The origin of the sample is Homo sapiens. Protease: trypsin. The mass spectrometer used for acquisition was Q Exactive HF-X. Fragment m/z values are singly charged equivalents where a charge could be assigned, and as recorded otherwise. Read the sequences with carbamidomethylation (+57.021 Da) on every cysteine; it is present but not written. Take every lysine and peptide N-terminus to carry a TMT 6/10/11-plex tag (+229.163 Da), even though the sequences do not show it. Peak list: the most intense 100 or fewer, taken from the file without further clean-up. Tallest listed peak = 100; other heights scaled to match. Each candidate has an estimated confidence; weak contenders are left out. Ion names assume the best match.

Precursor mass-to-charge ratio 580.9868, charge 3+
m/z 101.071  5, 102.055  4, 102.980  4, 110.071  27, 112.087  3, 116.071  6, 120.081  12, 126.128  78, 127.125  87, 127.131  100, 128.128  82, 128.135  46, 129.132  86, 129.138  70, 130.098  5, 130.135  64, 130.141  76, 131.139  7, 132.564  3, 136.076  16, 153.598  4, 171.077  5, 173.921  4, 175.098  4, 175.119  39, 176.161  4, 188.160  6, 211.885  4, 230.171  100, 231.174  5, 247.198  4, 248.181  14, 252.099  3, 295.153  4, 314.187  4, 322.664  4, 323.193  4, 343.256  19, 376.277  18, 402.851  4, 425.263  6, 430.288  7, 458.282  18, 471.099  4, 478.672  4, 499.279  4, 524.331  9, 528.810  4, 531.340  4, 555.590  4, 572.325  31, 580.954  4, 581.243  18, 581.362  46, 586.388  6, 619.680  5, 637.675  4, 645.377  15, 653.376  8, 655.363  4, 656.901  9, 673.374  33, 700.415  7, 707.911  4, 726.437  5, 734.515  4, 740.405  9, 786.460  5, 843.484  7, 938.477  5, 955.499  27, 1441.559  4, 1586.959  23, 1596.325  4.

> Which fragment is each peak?
y1: 175.119
y3: 425.263
y4: 524.331
y5: 653.376
y6: 740.405
y9: 955.499
b1: 343.256
b2: 458.282
b3: 572.325
b4: 673.374
b5: 786.460
b6: 843.484
y2-NH3: 295.153
y9-NH3: 938.477
b4-H2O: 655.363
a2: 430.288
a4: 645.377
imm E: 102.055
imm H: 110.071
imm R-NH3: 112.087
intact tag: 230.171
reporter: 126.128
reporter: 127.125
reporter: 127.131
reporter: 128.128
reporter: 128.135
reporter: 129.132
reporter: 129.138
reporter: 130.135
reporter: 130.141
reporter: 131.139
intact tag+i: 231.174

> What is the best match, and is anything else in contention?
LDNTLGGTSEVIHR - 99%